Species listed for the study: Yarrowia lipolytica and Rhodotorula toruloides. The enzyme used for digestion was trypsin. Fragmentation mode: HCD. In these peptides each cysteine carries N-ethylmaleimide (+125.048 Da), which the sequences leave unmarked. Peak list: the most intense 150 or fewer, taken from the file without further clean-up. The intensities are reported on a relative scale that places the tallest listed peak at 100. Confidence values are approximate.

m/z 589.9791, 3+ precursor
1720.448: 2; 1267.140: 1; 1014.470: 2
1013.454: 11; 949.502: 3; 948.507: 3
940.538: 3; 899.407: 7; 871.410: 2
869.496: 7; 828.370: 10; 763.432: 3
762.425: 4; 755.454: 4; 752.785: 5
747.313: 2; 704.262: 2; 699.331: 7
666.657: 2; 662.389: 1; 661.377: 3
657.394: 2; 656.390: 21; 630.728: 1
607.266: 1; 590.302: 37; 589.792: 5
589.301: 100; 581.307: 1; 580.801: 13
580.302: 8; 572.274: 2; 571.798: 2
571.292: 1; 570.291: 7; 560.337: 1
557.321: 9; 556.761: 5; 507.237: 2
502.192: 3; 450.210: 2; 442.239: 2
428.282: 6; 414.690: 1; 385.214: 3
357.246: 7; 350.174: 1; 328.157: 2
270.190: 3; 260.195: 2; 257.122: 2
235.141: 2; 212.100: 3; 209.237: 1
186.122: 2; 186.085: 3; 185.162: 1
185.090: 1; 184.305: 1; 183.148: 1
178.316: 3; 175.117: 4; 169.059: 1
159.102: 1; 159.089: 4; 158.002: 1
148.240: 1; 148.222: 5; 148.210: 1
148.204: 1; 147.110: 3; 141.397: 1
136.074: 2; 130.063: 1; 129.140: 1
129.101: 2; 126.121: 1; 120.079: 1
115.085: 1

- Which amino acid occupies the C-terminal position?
  Lysine (K)

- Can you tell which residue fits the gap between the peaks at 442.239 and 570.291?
  Here the gap is 128.052, a match for glutamine (Q) with its residue mass of 128.059.

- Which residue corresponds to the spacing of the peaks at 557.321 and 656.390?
  The residue matching the gap of 99.069 is valine (V), residue mass 99.068.

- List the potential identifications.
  {"RLN[Deamidated]GQEEANVVEAPIK": "confident"}

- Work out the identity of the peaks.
  y6: 656.390
b9: 1013.454
b7: 828.370
y5: 557.321
y8: 869.496
y3: 357.246
b8: 899.407
b6: 699.331
b5: 570.291
y4: 428.282
b10²⁺: 556.761
y7: 755.454
y1: 147.110
b2: 270.190
b3: 385.214
y9: 940.538
GQ internal: 186.085
b4: 442.239
b8²⁺: 450.210
y2: 260.195
y6 isotope: 657.394
a8: 871.410
y1-H2O: 129.101
b9²⁺: 507.237
b7²⁺: 414.690
b5 isotope: 571.292
b6²⁺: 350.174

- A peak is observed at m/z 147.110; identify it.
  m/z 147.110 represents y1, namely the last residue (K), charge 1+.

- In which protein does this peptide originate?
  DnaJ family protein (Rt10032_c21g6493, A0A511KRG8, Rhodotorula toruloides), residues 235 to 250 (not unique: other genes encoding it, 2).

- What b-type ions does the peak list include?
  b2, b3, b4, b5, b6, b7, b8, b9 and b10.

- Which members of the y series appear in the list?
  y1, y2, y3, y4, y5, y6, y7, y8 and y9.